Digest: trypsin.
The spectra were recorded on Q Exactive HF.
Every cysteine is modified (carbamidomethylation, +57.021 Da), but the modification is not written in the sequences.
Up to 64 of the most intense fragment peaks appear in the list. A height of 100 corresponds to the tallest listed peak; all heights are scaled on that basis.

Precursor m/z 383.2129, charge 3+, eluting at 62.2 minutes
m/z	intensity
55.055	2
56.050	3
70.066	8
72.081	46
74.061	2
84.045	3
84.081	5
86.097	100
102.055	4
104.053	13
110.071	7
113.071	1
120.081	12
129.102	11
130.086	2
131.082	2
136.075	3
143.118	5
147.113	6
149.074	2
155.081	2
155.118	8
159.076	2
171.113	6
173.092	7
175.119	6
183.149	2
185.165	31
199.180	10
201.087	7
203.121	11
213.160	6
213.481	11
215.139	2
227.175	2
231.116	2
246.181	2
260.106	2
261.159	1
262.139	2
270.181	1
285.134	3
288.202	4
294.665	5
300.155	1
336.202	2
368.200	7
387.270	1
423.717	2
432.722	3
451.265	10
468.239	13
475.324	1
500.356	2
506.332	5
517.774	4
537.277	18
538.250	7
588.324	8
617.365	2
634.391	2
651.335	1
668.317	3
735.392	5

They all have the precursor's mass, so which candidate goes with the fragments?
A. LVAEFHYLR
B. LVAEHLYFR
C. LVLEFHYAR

A
b and y ions matched: 11 for A, 7 for B and 4 for C.

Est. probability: 0.99
Fragment matches: 86.097 is immonium L/I; 72.081 is immonium V; 185.165 is a2; 468.239 is y7++; 120.081 is immonium F; 451.265 is y3; 588.324 is y4; 173.092 is int. AE-CO; 201.087 is int. AE; 110.071 is immonium H; 368.200 is y5++; 175.119 is y1; 213.160 is b2; 171.113 is int. VA; 143.118 is int. VA-CO; 294.665 is y4++; 735.392 is y5; 102.055 is immonium E; 517.774 is y8++; 288.202 is y2; 84.045 is immonium E-H2O; 432.722 is y6++; 285.134 is int. FH; 136.075 is immonium Y; 423.717 is y6-H2O++; 300.155 is int. VAE